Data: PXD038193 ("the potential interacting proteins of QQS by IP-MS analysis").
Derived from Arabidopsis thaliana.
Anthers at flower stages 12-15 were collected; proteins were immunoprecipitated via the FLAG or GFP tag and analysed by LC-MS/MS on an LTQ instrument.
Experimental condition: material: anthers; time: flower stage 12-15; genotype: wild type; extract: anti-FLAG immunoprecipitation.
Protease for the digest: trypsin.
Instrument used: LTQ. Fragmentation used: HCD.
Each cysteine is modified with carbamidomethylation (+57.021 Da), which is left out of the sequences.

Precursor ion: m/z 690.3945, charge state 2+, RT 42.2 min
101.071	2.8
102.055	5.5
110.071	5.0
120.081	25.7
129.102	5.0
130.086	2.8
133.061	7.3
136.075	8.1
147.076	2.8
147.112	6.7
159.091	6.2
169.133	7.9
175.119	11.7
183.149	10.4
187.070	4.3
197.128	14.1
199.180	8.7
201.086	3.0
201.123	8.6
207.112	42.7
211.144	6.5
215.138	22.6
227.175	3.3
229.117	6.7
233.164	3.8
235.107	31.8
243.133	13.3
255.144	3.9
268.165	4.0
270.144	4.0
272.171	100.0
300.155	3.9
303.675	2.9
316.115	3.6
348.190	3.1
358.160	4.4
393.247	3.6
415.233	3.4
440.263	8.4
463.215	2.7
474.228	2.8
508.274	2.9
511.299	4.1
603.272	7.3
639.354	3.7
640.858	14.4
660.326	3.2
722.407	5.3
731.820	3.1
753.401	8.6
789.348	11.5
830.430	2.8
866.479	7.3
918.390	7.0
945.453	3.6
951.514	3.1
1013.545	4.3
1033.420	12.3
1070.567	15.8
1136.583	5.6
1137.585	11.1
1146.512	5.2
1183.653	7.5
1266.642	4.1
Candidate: VPLGFLNQAPAPR
Conf.: secure, 99%
Next best: -
Formula: C64H102N18O16
Calculated monoisotopic mass: 1378.7721 Da
Matched intensity: 45%
Bonds covered: 11 of 12
Observed mass: 1378.774 Da
Termini: one end was not made by the enzyme
Fragment assignments: [(272.171, "y2+"), (120.081, "immonium F"), (1070.567, "y10+"), (640.858, "y12++"), (197.128, "b2+"), (175.119, "y1+"), (183.149, "internal PL-CO"), (753.401, "y7+"), (440.263, "y4+"), (169.133, "a2+"), (1183.653, "y11+"), (866.479, "y8+"), (211.144, "internal PL"), (1013.545, "y9+"), (511.299, "y5+"), (268.165, "internal PLG"), (255.144, "y2-NH3+"), (639.354, "y6+"), (415.233, "internal PLGF"), (101.071, "immonium Q")]